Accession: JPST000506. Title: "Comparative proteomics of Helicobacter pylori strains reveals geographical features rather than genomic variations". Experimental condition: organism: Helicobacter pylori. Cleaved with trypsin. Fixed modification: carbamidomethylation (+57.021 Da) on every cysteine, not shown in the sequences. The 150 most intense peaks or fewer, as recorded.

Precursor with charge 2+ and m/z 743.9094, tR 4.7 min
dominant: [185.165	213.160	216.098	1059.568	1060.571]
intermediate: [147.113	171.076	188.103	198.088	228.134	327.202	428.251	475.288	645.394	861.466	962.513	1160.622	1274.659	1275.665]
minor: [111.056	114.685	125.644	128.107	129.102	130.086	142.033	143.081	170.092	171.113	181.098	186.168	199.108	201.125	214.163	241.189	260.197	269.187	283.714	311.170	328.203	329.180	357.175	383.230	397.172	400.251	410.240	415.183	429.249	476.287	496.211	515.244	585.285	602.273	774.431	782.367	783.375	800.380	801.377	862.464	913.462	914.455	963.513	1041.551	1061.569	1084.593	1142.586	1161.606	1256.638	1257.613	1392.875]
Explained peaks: 147.113 -> y_1 +K; 260.197 -> y_2 +I; 475.288 -> y_5 +SGA; 645.394 -> y_7 +GI; 774.431 -> y_8 +E; 861.466 -> y_9 +S; 962.513 -> y_10 +T; 1059.568 -> y_11 +P; 1160.622 -> y_12 +T; 1274.659 -> y_13 +N; 213.160 -> b_2 +VI; 327.202 -> b_3 +N; 428.251 -> b_4 +T; 129.102 -> y_1-H2O; 130.086 -> y_1-NH3; 1041.551 -> y_11-H2O; 1256.638 -> y_13-H2O; 410.240 -> b_4-H2O; 185.165 -> a_2; 171.113 -> int. GI; 181.098 -> int. TP-H2O; 188.103 -> int. NT-CO; 198.088 -> int. NT-H2O; 199.108 -> int. TP; 201.125 -> int. IS; 216.098 -> int. NT; 228.134 -> int. IN; 311.170 -> int. INT-H2O; 329.180 -> int. INT; 415.183 -> int. PTSE; 585.285 -> int. PTSEGI; 186.168 -> a_2 M+1; 214.163 -> b_2 M+1; 328.203 -> b_3 M+1; 476.287 -> y_5 M+1; 862.464 -> y_9 M+1; 963.513 -> y_10 M+1; 1060.571 -> y_11 M+1; 1061.569 -> y_11 M+2; 1275.665 -> y_13 M+1
Rank 1: VINTPTSEGISGAIK
Reliability: 99%
Close rivals: nothing close
Modifications: none
Chemical formula: C64H111N17O23
Calculated monoisotopic mass: 1485.8039 Da
Precursor error: +0.3 ppm
Explained intensity: 86%
Bond coverage: 10 of 14
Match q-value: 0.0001
Protein: Cysteine synthase (cysM, P56067)
Location: 115-129
Organism: Helicobacter pylori
Residues whose order the peaks leave open: V1-I2, G9-I10, S11-A13